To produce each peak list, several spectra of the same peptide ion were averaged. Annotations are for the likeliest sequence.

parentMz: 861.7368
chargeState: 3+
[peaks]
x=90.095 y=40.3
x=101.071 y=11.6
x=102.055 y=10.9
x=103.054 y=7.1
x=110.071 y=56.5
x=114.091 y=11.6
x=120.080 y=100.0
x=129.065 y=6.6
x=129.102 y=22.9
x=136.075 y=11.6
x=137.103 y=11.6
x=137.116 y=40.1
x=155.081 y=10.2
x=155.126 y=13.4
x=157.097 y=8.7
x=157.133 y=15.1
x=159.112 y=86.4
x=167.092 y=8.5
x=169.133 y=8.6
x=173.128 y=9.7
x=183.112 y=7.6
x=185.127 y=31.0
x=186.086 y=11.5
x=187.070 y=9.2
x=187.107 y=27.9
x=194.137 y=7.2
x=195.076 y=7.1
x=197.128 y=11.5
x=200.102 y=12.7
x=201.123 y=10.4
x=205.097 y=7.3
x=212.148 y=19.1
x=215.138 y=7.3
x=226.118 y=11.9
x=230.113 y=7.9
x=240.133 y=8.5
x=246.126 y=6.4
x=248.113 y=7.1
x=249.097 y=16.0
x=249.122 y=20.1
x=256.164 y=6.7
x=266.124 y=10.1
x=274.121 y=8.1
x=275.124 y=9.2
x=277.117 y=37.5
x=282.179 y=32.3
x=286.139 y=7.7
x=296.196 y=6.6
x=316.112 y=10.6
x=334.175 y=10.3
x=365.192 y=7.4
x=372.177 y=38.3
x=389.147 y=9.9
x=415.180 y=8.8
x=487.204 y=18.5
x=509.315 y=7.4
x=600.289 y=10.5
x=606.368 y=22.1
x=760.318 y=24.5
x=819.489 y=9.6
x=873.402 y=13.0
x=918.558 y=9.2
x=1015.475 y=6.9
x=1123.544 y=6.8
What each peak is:
- immonium F, 120.080
- a2, 159.112
- immonium H, 110.071
- y1-H2O, 137.116
- y3, 372.177
- b2, 187.107
- y2, 212.148
- y4, 487.204
- y1, 155.126
- immonium Q, 101.071
- immonium E, 102.055
- y5, 600.289
- b3, 334.175
- internal-LDC(+57.02), 389.147
- y2-H2O, 194.137
Assignment: SVFELTQQHHHDHLIC(+58.01)LDC(+57.02)GK(+8.01) 90%
Modifications: carboxymethylation on C16, carbamidomethylation on C19 and a heavy SILAC label on K21; Intensity explained: 43%; Taxon: Escherichia coli; Order not shown by the fragments: S1-V2, E4-C16

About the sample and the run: The sample under study is from Escherichia coli. Fragmentation used: HCD.